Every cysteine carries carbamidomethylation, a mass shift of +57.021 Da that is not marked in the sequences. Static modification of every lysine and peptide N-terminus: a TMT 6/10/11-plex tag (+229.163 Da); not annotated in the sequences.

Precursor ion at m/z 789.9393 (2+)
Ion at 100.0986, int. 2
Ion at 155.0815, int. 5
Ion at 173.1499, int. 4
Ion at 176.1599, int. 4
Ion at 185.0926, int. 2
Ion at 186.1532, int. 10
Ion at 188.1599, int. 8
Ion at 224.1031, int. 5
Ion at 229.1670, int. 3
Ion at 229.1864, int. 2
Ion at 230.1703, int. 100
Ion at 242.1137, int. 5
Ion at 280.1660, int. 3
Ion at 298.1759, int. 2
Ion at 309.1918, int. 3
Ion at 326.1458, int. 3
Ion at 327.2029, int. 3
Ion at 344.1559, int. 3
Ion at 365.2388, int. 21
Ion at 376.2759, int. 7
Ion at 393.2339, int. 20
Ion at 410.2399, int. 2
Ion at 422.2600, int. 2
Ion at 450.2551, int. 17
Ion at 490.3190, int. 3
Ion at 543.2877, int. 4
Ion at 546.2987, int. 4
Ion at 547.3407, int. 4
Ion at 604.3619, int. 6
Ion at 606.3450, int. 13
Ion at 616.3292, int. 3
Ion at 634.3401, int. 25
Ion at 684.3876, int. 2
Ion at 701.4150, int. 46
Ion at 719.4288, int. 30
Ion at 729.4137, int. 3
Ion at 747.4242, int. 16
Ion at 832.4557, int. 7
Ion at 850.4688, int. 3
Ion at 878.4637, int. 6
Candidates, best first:
1. YGPSLMPGGNK, 99%
Chemical formula: C65[13C]8H117N15[15N]2O19S
Precursor mass error: -0.1 ppm
Explained intensity: 87%
Bond coverage: 9 of 10
Order not shown by the fragments: P3-S4
Interpreted peaks:
155.0815  int. GP
185.0926  int. PS
224.1031  int. GPS-H2O
230.1703  tag ion
242.1137  int. GPS
280.1660  int. PSL-H2O
298.1759  int. PSL
326.1458  int. PGGN
365.2388  a1
376.2759  y1
393.2339  b1
422.2600  a2
450.2551  b2
490.3190  y2
547.3407  y3
604.3619  y4
606.3450  a4
616.3292  b4-H2O
634.3401  b4
684.3876  y5-NH3
701.4150  y5
719.4288  a5
729.4137  b5-H2O
747.4242  b5
832.4557  y6
850.4688  a6
878.4637  b6

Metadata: The biological material was derived from Homo sapiens. Digestion protease: trypsin. Instrument used: Q Exactive.